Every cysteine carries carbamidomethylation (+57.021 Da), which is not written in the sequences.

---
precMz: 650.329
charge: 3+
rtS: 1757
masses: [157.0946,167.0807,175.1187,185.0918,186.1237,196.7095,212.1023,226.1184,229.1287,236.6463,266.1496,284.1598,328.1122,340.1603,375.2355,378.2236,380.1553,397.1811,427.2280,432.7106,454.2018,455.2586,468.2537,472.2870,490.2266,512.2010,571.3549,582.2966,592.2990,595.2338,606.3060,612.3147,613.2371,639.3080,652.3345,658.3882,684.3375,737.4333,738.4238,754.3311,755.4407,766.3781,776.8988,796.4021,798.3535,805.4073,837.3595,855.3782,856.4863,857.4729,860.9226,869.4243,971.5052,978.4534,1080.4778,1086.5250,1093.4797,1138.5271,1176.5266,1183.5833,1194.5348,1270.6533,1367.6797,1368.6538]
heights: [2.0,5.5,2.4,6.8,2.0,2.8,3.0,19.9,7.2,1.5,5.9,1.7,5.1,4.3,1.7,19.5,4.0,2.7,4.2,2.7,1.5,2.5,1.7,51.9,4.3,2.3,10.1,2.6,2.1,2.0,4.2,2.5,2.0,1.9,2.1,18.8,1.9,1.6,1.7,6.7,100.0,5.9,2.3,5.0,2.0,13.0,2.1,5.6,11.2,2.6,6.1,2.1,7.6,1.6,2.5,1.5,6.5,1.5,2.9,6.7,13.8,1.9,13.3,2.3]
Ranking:
- GGPQGGKPSPDDTPSVPLSR [99%]
Mods: none; Molecular formula: C82H133N25O30; Intensity explained: 86%; Backbone bonds with an ion: 16 of 19; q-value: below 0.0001; Protein: Uncharacterized protein (SMACR_05922, A0A8S9A0C2); Organism: Sordaria macrospora; Termini: one end was not made by the enzyme; Order not fixed by the main ion series: P8-S9, L18-S19
Annotation:
175.1187 → y1
375.2355 → y3
472.2870 → y4
236.6463 → y4++
571.3549 → y5
658.3882 → y6
755.4407 → y7
378.2236 → y7++
856.4863 → y8
971.5052 → y9
1086.5250 → y10
1183.5833 → y11
592.2990 → y11++
1367.6797 → y13
684.3375 → y13++
776.8988 → y15++
805.4073 → y16++
612.3147 → y18+++
212.1023 → b3
340.1603 → b4
397.1811 → b5
454.2018 → b6
582.2966 → b7
766.3781 → b9
978.4534 → b11
1093.4797 → b12
1194.5348 → b13
455.2586 → y4-NH3
737.4333 → y7-H2O
738.4238 → y7-NH3
796.4021 → y16-H2O++
860.9226 → y17-NH3++
380.1553 → b5-NH3
1176.5266 → b13-H2O
157.0946 → internal PS-CO
167.0807 → internal PS-H2O
185.0918 → internal PS
186.1237 → internal GK
226.1184 → internal PQ
266.1496 → internal PSV-H2O
284.1598 → internal PSV
328.1122 → internal PDD
468.2537 → internal PQGGK

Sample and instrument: Species sampled: Sordaria macrospora. Conditions of this sample: strain: R19027 (wild type); genotype: wild type; genome: PRJNA391581; material: mycelium; time: 7 days; medium: BMM liquid medium; method: trypsin digestion, pH 8. Enzymatic digestion was performed using trypsin.